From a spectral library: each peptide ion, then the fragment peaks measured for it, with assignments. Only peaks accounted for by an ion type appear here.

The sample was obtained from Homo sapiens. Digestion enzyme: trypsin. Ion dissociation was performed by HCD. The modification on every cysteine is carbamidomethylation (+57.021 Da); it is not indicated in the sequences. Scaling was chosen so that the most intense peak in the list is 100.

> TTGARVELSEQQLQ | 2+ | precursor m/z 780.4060
101.0712 29 imm(Q)
102.0552 7 imm(E)
130.0499 36 y1-NH3+
147.0762 100 y1+
175.1076 12 a2+
185.0922 8 b2-H2O+
203.1027 16 b2+
217.0816 7 int. SE
240.0965 16 int. EQ-H2O
242.1496 18 y2-H2O+
257.1236 19 int. QQ
258.1076 10 int. EQ
260.1603 63 y2+
345.1398 7 int. SEQ
370.2080 16 y3-H2O+
371.1932 9 y3-NH3+
388.2194 10 y3+
473.1985 7 int. SEQQ
513.7632 10 b10-H2O++
577.7899 10 b11-H2O++
586.8005 25 b11++
641.8248 15 b12-H2O++
650.8268 38 b12++
707.3704 15 b13++
715.3723 30 b7+
800.4595 7 a8+
828.4597 48 b8+
897.4780 7 b9-H2O+
915.4859 30 b9+
1016.5312 9 a10+
1026.5107 9 b10-H2O+
1044.5283 70 b10+
1172.5863 68 b11+
1300.6449 68 b12+
1385.7335 16 a13+
1413.7316 35 b13+
Posterior probability: 99%

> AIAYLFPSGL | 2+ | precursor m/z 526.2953
114.0916 6 y1-H2O+
120.0809 29 imm(F)
132.1018 48 y1+
136.0756 19 imm(Y)
157.0969 10 int. PS-CO
157.1334 100 a2+
167.0814 5 int. PS-H2O
185.0919 37 int. PS
185.1284 49 b2+
189.1230 40 y2+
207.1127 11 int. AY-CO
217.1339 10 int. FP-CO
224.1029 9 int. PSG-H2O
235.1075 29 int. AY
242.1148 5 int. PSG
245.1284 11 int. FP
256.1649 34 b3+
276.1552 18 y3+
332.1599 7 int. FPS
348.1916 46 int. IAY
355.1964 12 y4-H2O+
373.2082 95 y4+
391.2331 13 a4+
419.2279 34 b4+
424.2218 9 int. YLF
495.2592 9 int. AYLF
504.3193 6 a5+
520.2759 35 y5+
532.3121 7 b5+
Posterior probability: 99%

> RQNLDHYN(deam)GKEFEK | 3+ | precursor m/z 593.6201
102.0549 18 imm(E)
110.0714 76 imm(H)
120.0806 12 imm(F)
129.1021 100 y1-H2O+
130.0860 23 y1-NH3+
136.0755 47 imm(Y)
147.1125 47 y1+
258.1447 10 y2-H2O+
276.1556 10 y2+
315.1659 9 int. GKE
382.6925 61 b6++
423.2228 11 y3+
430.1905 26 int. N(deam)GKE
464.2262 13 b7++
508.2411 7 y8++
513.2302 7 b8-NH3++
521.7354 25 b8++
552.2686 8 y4+
576.7693 22 y9++
587.6162 42 prec-H2O+++
614.2966 8 b10++
627.3203 100 b5+
669.8184 17 b11-H2O++
670.3082 15 b11-NH3++
678.8146 8 b11++
737.3817 32 y6+
752.3477 7 b12++
764.3776 31 b6+
816.8667 11 b13++
817.3680 18 b13++ isotope
852.4103 41 y7+
927.4331 8 b7+
1015.4650 25 y8+
Posterior probability: 99%

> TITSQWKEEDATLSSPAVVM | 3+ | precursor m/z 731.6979
101.0712 9 imm(Q)
104.0531 19 imm(M)
141.1021 18 int. PA-CO
150.0582 100 y1+
159.0915 6 imm(W)
169.0970 58 int. PA
171.1490 10 int. VV-CO
185.0918 10 int. SP
187.1439 85 a2+
199.1437 9 int. VV
201.1232 7 int. LS
215.1387 40 b2+
249.1263 90 y2+
256.1288 21 int. SPA
268.1652 36 int. PAV
286.1758 5 int. ATL
316.1864 10 b3+
317.1455 7 int. TSQ
343.1605 13 int. SSPA
355.1969 9 int. SPAV
367.2334 9 int. PAVV
385.2075 5 b4-H2O+
513.2650 5 b5-H2O+
516.2852 8 y5+
531.2773 6 b5+
609.7841 4 b10++
636.2985 7 b11-H2O++
686.8217 27 b12-H2O++
695.8264 15 b12++
699.3447 6 b6-H2O+
717.3564 11 b6+
743.3647 13 b13-H2O++
786.8789 9 b14-H2O++
1103.5302 7 b9+
1218.5640 7 b10+
1271.5818 6 b11-H2O+
1289.5959 12 b11+
1372.6317 14 b12-H2O+
1390.6389 6 b12+
1503.7179 4 b13+
1590.7498 6 b14+
1659.7704 5 b15-H2O+
1677.7875 7 b15+
Posterior probability: 99%

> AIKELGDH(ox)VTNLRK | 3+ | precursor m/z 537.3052
102.0553 5 imm(E)
129.1022 100 y1-H2O+
130.0863 9 y1-NH3+
147.1127 14 y1+
157.1334 64 a2+
185.1285 10 b2+
240.1339 11 int. KE-H2O
242.1863 4 int. IK
258.1441 4 int. KE
303.2133 5 y2+
326.1086 5 int. GDH(ox)
371.2285 6 int. IKE
416.2974 7 y3+
433.7437 7 y7-NH3++
475.9310 31 y12+++
513.6277 5 y13+++
519.7734 5 y9-NH3++
528.2826 36 y9++
530.3413 10 y4+
584.8247 40 y10++
614.3674 4 y5-NH3+
631.3942 17 y5+
640.3411 35 y11-H2O++
649.3493 28 y11++
704.3879 5 y12-H2O++
704.8837 7 y12-NH3++
713.3933 58 y12++
730.4609 6 y6+
866.4828 6 y7-NH3+
880.4534 4 b8+
883.5032 8 y7+
1055.5570 11 y9+
1168.6459 6 y10+
Posterior probability: 90%